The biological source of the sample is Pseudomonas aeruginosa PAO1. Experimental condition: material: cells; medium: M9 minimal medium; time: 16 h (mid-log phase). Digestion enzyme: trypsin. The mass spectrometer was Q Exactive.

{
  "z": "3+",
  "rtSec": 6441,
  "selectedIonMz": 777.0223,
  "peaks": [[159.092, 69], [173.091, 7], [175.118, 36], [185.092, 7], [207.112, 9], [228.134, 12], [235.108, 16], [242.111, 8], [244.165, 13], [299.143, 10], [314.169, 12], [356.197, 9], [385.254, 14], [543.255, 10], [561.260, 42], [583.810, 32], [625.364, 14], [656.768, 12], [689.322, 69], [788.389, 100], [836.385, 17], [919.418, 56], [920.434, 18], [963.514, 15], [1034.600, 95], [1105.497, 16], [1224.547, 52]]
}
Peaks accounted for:
y1 175.12
y4 561.26
y5 689.32
y6 788.39
y7 919.42
y8 1105.50
b2 228.13
b8 836.39
b12 1224.55
y4-18 543.26
int. AT 173.09
Imm-W 159.09
Match: (+57.02)-LGEVHDGAATTDWMVQEQER
Match confidence: 25%
Lower-ranked matches: LGEVH(+57.02)DGAATTDWMVQEQER - 10%
Measured neutral mass: 2328.045 Da